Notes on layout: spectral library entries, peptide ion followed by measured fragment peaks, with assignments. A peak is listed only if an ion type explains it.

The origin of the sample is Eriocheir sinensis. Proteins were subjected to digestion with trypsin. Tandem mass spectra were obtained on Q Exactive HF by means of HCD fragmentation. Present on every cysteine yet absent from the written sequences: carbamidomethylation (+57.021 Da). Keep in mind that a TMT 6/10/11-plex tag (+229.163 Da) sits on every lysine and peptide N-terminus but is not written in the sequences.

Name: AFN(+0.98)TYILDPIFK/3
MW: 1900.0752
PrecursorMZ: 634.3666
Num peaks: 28
120.081 21 immonium F
136.076 38 immonium Y
183.149 47 int PI-28
185.092 4 int DP-28
211.144 20 int PI
213.087 6 int DP
229.118 4 int LD
230.170 26 whole tag
301.207 8 b1
342.201 4 int ILD
367.244 15 y4(2+)
376.275 43 y1
448.275 10 b2
523.344 100 y2
563.302 46 b3
636.428 22 y3
646.339 12 b4-18
664.349 34 b4
733.480 68 y4
799.417 12 a5
809.402 4 b5-18
827.412 61 b5
848.507 11 y5
912.503 7 a6
940.497 25 b6
961.591 3 y6
1053.583 5 b7
1168.607 19 b8
Estimated confidence: confident, 99%

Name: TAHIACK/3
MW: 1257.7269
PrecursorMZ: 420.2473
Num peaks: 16
110.072 100 immonium H
133.043 6 immonium C(cam)
230.170 73 whole tag
268.657 5 y2(2+)
270.160 46 b3(2+)
326.702 7 b4(2+)
331.217 15 b1
374.260 10 a2
376.275 41 y1
402.255 82 b2
511.318 24 a3
536.306 44 y2
539.313 79 b3
607.343 63 y3
652.401 11 b4
720.427 8 y4
Estimated confidence: confident, 99%

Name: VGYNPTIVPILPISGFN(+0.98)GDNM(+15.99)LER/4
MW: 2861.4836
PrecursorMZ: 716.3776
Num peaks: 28
120.081 71 immonium F
175.119 23 y1
183.149 100 int PI-28
211.144 97 int PI
280.166 8 int PIS-18
298.176 11 int PIS
310.212 9 int IVP
324.228 38 int PIL
386.260 11 b2
417.243 12 y3
421.281 8 int PILP
549.323 23 b3
614.325 14 y5-64
663.366 94 b4
678.324 12 y5
733.830 10 y13(2+)
786.373 23 y7-64
843.455 35 b6-18
850.371 20 y7
861.465 30 b6
901.400 25 y8-64
965.397 30 y8
974.550 28 b7
1073.618 28 b8
1192.522 16 y11-64
1256.519 19 y11
1402.661 16 y13-64
1466.657 15 y13
Estimated confidence: confident, 99%

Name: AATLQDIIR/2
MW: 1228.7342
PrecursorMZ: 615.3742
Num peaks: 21
101.071 9 immonium Q
112.087 9 immonium R-17
158.092 8 y1-17
175.119 78 y1
230.170 100 whole tag
244.092 7 int QD
271.176 15 y2-17
273.213 18 a1
288.203 8 y2
301.207 22 b1
357.177 8 int LQD
372.243 15 b2
401.287 64 y3
473.292 32 b3
586.377 27 b4
606.368 9 p-18(2+)
714.436 9 b5
829.461 94 b6
858.503 12 y7
929.544 23 y8
942.546 20 b7
Estimated confidence: confident, 99%